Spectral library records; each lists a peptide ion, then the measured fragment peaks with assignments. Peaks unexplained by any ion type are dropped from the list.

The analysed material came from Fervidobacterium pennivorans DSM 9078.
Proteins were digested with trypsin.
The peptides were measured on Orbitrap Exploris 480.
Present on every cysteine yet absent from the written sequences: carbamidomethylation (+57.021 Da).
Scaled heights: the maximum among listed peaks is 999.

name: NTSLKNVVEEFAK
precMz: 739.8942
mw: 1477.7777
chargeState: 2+
data:
  1063.57: 204  # y(9)
  935.48: 307  # y(8)
  821.44: 101  # y(7)
  731.38: 158  # precursor-NH3++
  722.37: 282  # y(6)
  623.30: 133  # y(5)
  365.22: 122  # y(3)
  285.12: 144  # b(3)-H2O
  218.15: 163  # y(2)
  216.10: 454  # b(2)
  201.12: 170  # y(2)-NH3
  200.14: 124  # y(2)-H2O
  188.10: 108  # a(2)
  147.11: 476  # y(1)
  130.09: 257  # y(1)-NH3
  129.10: 999  # y(1)-H2O
  120.08: 432  # imm F
Reliability: almost certain, 99%

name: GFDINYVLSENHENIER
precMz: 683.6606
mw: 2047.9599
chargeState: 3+
data:
  1240.59: 407  # y(10)
  1127.51: 484  # y(9)
  1040.48: 160  # y(8)
  808.89: 179  # y(13)++
  797.39: 119  # y(6)
  670.33: 225  # y(11)++
  660.33: 141  # y(5)
  620.80: 235  # y(10)++
  612.28: 122  # y(10)-NH3++
  564.26: 328  # y(9)++
  377.18: 157  # int(NYV)
  343.16: 157  # int(DIN)
  320.12: 503  # b(3)
  205.10: 321  # b(2)
  177.10: 881  # a(2)
  175.12: 224  # y(1)
  136.08: 706  # imm Y
  120.08: 999  # imm F
Reliability: almost certain, 99%